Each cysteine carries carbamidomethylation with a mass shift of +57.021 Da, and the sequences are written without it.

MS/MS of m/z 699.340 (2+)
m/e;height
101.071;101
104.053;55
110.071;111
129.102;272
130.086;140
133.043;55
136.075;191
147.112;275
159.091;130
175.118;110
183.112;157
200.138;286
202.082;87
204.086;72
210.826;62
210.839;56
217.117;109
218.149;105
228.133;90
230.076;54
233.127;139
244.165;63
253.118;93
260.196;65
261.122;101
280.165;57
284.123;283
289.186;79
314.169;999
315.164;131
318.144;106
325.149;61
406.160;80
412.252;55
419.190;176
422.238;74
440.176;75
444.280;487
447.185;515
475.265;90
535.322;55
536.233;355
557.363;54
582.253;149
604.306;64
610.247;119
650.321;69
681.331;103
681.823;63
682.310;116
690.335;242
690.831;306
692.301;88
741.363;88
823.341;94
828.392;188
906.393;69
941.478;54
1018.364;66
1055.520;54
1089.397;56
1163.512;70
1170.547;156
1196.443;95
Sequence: QVDNLSHEWAAK [confident]
Mods: none | Formula: C61H92N18O20 | Calculated monoisotopic mass: 1396.6735 Da | Explained intensity: 38% | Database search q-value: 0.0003 | Neutral mass: 1396.665 Da | Peptide ends: one end was not made by the enzyme
Fragment matches:
101.071	a(1)
110.071	imm. H
129.102	y(1)-H2O
130.086	y(1)-NH3
147.112	y(1)
159.091	imm. W
200.138	a(2)
218.149	y(2)
228.133	b(2)
289.186	y(3)
315.164	a(3)
325.149	b(3)-H2O
440.176	b(4)-NH3
475.265	y(4)
582.253	b(10)-NH3(2+)
604.306	y(5)
690.335	p-H2O(2+)
690.831	p-NH3(2+)
741.363	y(6)
828.392	y(7)
906.393	b(8)-NH3
941.478	y(8)
1055.520	y(9)
1163.512	b(10)-NH3
1170.547	y(10)

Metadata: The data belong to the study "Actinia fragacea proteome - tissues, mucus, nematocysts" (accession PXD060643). The sample is from Actinia fragacea. The sample: extract: SDT buffer protein extract, trypsin digest. Proteins were subjected to digestion with trypsin. Instrument: Q Exactive HF, HCD.